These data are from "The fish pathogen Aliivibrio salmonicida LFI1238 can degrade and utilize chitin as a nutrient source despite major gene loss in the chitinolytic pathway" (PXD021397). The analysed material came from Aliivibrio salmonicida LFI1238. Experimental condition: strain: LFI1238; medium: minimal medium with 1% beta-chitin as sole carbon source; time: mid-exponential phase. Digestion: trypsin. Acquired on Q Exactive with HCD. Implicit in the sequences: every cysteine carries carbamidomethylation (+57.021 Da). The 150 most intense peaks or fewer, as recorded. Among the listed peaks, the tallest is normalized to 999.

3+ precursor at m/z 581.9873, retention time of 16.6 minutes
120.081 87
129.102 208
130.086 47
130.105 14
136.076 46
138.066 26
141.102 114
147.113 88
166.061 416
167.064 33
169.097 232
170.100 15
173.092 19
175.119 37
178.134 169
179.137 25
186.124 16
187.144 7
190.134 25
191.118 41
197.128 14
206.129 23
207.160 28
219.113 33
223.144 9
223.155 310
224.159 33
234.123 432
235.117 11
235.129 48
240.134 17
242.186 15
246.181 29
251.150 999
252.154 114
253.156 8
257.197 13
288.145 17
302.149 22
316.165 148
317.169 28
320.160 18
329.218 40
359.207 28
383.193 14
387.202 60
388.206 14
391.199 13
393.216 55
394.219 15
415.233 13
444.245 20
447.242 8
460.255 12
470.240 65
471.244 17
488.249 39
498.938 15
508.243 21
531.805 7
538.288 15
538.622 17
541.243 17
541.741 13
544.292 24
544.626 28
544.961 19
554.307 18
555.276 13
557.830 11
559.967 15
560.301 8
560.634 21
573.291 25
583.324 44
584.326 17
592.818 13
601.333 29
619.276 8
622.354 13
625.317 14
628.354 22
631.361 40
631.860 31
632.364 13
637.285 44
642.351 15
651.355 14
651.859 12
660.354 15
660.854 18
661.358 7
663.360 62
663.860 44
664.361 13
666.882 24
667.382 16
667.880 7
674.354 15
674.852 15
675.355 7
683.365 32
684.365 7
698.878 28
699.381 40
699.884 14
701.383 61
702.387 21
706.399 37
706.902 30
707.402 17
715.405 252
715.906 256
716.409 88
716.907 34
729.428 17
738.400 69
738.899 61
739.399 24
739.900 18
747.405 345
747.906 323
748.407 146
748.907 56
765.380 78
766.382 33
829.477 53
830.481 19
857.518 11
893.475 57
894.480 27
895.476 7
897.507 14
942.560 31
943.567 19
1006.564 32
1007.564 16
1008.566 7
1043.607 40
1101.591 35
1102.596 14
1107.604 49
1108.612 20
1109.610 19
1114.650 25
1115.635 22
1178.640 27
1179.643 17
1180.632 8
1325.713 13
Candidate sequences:
1. LHPAFATLKKEDM[Oxidation]VK, confident
PTMs: oxidation on M13
Elemental formula: C79H130N20O22S
Precursor error: +0.7 ppm
Matched intensity: 66%
Cleavages seen: 14 of 14
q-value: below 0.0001
Protein: Exported protein (VSAL_I0356, B6EL36)
Location: 288-302
Measured neutral mass: 1742.940 Da
Residues the ladder does not order: none
Interpreted peaks: 120.081 (Imm-F), 129.102 (y(1)-18), 130.086 (y(1)-17), 130.105 (y(1)-18 isotope), 147.113 (y(1)), 223.155 (a(2)), 224.159 (a(2) isotope), 246.181 (y(2)), 251.150 (b(2)), 252.154 (b(2) isotope), 253.156 (b(2) 2nd isotope), 302.149 (int. FAT-18), 316.165 (int. PAF), 317.169 (int. PAF isotope), 320.160 (int. FAT), 329.218 (y(3)-64), 383.193 (y(6)(2+)), 387.202 (int. PAFA), 388.206 (int. PAFA isotope), 391.199 (int. AFAT), 393.216 (y(3)), 394.219 (y(3) isotope), 444.245 (y(4)-64), 447.242 (y(7)(2+)), 488.249 (int. PAFAT), 508.243 (y(4)), 544.292 (y(14)(3+)), 544.626 (y(14)(3+) isotope), 544.961 (y(14)(3+) 2nd isotope), 554.307 (y(9)(2+)), 573.291 (y(5)-64), 601.333 (int. PAFATL), 619.276 (y(5)-18), 631.361 (y(11)-64(2+)), 631.860 (y(11)-64(2+) isotope), 632.364 (y(11)-64(2+) 2nd isotope), 637.285 (y(5)), 663.360 (y(11)(2+)), 663.860 (y(11)(2+) isotope), 664.361 (y(11)(2+) 2nd isotope), 666.882 (y(12)-64(2+)), 667.382 (y(12)-64(2+) isotope), 667.880 (y(12)-64(2+) 2nd isotope), 698.878 (y(12)(2+)), 699.381 (y(12)(2+) isotope), 699.884 (y(12)(2+) 2nd isotope), 701.383 (y(6)-64), 702.387 (y(6)-64 isotope), 715.405 (y(13)-64(2+)), 715.906 (y(13)-64(2+) isotope), 716.409 (y(13)-64(2+) 2nd isotope), 716.907 (y(13)-64(2+) 3rd isotope), 738.400 (b(7)), 739.399 (b(7) isotope), 747.405 (y(13)(2+)), 747.906 (y(13)(2+) isotope), 748.407 (y(13)(2+) 2nd isotope), 748.907 (y(13)(2+) 3rd isotope), 765.380 (y(6)), 766.382 (y(6) isotope), 829.477 (y(7)-64), 830.481 (y(7)-64 isotope), 893.475 (y(7)), 894.480 (y(7) isotope), 895.476 (y(7) 2nd isotope), 942.560 (y(8)-64), 943.567 (y(8)-64 isotope), 1006.564 (y(8)), 1007.564 (y(8) isotope), 1008.566 (y(8) 2nd isotope), 1043.607 (y(9)-64), 1107.604 (y(9)), 1108.612 (y(9) isotope), 1109.610 (y(9) 2nd isotope), 1114.650 (y(10)-64), 1178.640 (y(10)), 1179.643 (y(10) isotope), 1325.713 (y(11))